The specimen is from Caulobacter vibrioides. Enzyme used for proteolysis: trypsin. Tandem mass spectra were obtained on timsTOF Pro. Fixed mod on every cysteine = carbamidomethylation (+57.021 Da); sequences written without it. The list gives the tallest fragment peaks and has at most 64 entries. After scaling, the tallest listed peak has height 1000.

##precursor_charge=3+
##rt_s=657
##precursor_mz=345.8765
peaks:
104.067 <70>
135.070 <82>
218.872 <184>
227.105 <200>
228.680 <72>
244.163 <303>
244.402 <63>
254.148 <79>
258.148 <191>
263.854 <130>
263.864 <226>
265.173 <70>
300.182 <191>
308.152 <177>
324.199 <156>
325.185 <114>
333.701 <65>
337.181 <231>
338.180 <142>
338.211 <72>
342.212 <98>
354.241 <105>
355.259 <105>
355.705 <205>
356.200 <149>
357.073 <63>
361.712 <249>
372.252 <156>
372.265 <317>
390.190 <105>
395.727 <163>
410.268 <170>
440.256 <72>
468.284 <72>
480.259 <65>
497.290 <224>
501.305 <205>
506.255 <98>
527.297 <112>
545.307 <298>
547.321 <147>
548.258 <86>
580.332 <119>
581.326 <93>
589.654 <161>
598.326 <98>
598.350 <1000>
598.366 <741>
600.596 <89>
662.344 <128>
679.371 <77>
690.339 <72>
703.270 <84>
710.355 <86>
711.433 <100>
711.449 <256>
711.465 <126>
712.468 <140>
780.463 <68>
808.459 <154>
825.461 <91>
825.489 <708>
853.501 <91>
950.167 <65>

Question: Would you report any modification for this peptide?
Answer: No, there is none to report.

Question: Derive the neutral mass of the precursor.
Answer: By the relation M = (m/z − 1.00728) × 3, M is 1034.608 Da.

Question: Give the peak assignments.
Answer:
598.350,y5+
825.489,y7+
372.265,y3+
244.163,y2+
501.305,y4+
808.459,y7-NH3+
580.332,y5-H2O+
325.185,b3+
711.433,y6+
581.326,y5-NH3+
679.371,int PNLPEK

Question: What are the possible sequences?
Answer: IPNLPEKPK
Est. probability: 99%

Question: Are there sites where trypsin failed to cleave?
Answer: The peptide contains none.

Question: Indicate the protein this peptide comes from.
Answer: NADH-quinone oxidoreductase subunit NuoE (CA606_04975, A0A290MTS6), residues 211 to 219; number of other genes with the same peptide: 1.

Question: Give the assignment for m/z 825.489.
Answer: At m/z 825.489: y7+, corresponding to the last 7 residues (NLPEKPK), charge 1+.

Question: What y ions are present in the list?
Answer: y2, y3, y4, y5, y6 and y7.